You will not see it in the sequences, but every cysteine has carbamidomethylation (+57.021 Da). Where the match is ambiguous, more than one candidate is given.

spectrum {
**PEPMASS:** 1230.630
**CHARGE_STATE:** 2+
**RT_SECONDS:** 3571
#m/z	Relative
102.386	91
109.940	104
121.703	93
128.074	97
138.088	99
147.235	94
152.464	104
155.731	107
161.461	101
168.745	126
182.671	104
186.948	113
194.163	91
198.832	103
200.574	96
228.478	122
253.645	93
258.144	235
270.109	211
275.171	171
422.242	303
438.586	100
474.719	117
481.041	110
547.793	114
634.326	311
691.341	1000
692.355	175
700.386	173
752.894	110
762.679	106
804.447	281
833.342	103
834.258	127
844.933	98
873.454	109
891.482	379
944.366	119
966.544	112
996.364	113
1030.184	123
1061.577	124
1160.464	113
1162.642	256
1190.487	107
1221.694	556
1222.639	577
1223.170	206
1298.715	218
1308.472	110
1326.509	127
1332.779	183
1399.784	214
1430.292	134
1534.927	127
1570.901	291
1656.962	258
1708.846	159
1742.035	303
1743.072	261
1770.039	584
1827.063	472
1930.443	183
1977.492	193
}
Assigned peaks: y6+ = 691.34 | y5+ = 634.33 | y3+ = 422.24 | y2-NH3+ = 258.14 | y2+ = 275.17 | y10+ = 1061.58 | y8-H2O+ = 873.45
Peptide: EAELRTWIEGLTGLSIGPDFQK (60%)
Precursor neutral mass: 2459.245 Da

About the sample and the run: The sample material stems from Homo sapiens. Cleaved with trypsin. Fragmentation method: HCD.